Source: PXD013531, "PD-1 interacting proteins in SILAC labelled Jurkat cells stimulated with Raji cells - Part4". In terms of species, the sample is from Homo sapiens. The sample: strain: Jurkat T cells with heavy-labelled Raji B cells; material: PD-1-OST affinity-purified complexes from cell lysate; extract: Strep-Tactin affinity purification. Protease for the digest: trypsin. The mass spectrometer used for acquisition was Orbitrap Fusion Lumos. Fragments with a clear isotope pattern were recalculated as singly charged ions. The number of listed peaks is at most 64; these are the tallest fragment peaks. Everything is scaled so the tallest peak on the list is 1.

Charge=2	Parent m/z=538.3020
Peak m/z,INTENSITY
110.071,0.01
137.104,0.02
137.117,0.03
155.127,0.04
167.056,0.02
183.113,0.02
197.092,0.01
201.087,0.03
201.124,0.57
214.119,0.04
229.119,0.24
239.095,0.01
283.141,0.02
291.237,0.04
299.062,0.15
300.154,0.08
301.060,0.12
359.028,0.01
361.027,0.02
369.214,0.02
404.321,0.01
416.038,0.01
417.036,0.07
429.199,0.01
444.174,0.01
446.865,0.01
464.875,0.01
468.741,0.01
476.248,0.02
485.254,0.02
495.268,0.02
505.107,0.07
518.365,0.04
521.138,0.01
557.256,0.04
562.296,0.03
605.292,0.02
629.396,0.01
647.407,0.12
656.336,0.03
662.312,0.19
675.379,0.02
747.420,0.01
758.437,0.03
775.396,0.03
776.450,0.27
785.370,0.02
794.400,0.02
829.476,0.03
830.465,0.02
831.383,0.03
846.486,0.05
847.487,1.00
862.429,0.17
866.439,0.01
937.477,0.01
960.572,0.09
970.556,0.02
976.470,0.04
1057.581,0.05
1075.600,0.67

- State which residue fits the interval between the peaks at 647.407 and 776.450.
  The gap amounts to 129.043; the matching residue is glutamate (E) at residue mass 129.043.

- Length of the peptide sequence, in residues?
  9 residues long.

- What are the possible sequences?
  #1 DLAEENLK(+8.01)K(+8.01), 99%

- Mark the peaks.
  137.117 = y1-H2O | 155.127 = y1 | 201.087 = int(AE) | 201.124 = a2 | 229.119 = b2 | 291.237 = y2 | 300.154 = b3 | 404.321 = y3 | 429.199 = b4 | 444.174 = int(AEEN) | 518.365 = y4 | 629.396 = y5-H2O | 647.407 = y5 | 758.437 = y6-H2O | 776.450 = y6 | 785.370 = b7 | 829.476 = y7-H2O | 830.465 = y7-NH3 | 847.487 = y7 | 960.572 = y8 | 1075.600 = precursor

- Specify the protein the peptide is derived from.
  Inositol 1,4,5-triphosphate receptor associated 2 (IRAG2, Q12912), residues 240 to 248.